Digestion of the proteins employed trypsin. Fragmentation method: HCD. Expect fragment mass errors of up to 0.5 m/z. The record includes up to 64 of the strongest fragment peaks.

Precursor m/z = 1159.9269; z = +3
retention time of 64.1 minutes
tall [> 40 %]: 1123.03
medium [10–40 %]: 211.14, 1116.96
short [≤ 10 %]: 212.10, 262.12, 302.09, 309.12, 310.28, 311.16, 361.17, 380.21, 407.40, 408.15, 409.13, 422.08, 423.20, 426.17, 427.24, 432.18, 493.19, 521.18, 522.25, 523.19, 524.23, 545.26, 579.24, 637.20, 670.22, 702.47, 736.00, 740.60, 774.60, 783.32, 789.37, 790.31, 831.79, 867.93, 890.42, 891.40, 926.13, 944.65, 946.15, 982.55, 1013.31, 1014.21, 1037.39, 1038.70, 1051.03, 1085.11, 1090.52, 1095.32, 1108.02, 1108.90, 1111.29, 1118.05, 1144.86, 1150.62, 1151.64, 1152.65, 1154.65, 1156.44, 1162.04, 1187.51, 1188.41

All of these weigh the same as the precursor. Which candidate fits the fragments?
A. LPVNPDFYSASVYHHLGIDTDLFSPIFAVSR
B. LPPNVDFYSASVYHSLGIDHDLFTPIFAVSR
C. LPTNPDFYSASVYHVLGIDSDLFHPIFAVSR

Final answer: B, LPPNVDFYSASVYHSLGIDHDLFTPIFAVSR. Compare the matched b and y ions: 13 for A, 17 for B and 9 for C.

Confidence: near certain
Assigned peaks: 211.14 b(2)+ | 262.12 y(2)+ | 432.18 y(4)+ | 521.18 b(5)+ | 522.25 b(5)+ M+1 | 783.32 b(7)+ | 789.37 y(7)+ | 790.31 y(7)+ M+1 | 890.42 y(8)+ | 891.40 y(8)+ M+1 | 944.65 y(17)++ | 1037.39 y(9)+ | 1116.96 y(30)-NH3+++ | 1150.62 y(10)+